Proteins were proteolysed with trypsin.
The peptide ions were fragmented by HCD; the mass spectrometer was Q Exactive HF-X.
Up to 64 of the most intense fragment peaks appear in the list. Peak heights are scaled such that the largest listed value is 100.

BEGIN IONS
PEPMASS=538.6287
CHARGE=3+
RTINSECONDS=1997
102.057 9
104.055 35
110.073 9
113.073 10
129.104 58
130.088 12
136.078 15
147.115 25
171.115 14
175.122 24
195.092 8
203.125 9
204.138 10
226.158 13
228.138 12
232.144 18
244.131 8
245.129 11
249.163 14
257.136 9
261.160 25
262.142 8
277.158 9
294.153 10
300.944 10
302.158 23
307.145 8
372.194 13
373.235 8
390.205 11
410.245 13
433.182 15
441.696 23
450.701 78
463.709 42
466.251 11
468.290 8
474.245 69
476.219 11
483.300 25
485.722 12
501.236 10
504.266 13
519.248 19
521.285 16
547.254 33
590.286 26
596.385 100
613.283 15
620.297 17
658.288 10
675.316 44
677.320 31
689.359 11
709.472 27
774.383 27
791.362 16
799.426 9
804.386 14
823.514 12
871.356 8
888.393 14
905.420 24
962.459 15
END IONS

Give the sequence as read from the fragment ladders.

With m/z 538.6287 and charge 3+, the precursor has a neutral mass of 1612.864 Da.

Take water plus a proton (19.018) as the start and read the y series from the C-terminus:
y1 147.115: +128.097 = K
y2 261.160: +114.045 = N
y3 390.205: +129.045 = E
y4 519.248: +129.043 = E
y5 620.297: +101.049 = T
y6 677.320: +57.023 = G
y7 791.362: +114.042 = N
What is left from the last y ion to MH+: 822.51 = a gap, left open

Start at 1.007 (a proton) and follow the b series from the N-terminus:
b2 226.158: +225.151 = a gap, perhaps K + P
b(n) 483.300: +257.142 = a gap, perhaps E + K, or R + T
b(n) 596.385: +113.085 = L/I
b(n) 709.472: +113.087 = L/I
b(n) 823.514: +114.042 = N

Partial sequence: <gap 225.151><gap 257.142>LLNNGTEENK. L is written for L/I.

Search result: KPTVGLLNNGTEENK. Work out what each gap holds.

- KP: calculated 225.148, observed 225.151
- TVG: calculated 257.138, observed 257.142
The whole peptide comes to 1612.842 Da, against 1612.864 measured.

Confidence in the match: 99%
Peak annotations: imm(E) at 102.057; y1-H2O at 129.104; y1-NH3 at 130.088; y1 at 147.115; b2 at 226.158; y2-NH3 at 244.131; y2 at 261.160; y3-H2O at 372.194; y3 at 390.205; int PTVGL at 468.290; b5 at 483.300; y4-H2O at 501.236; y4 at 519.248; b6 at 596.385; y5 at 620.297; y6 at 677.320; b7 at 709.472; y7 at 791.362; b8 at 823.514
Likely interfering peptide: GHTVAM[Oxidation]VTDVGGVDDK (3+), giving b2 at 195.092; y2 at 262.142; b5 at 466.251; y6 at 590.286; b6 at 613.283; y7 at 689.359; y8 at 804.386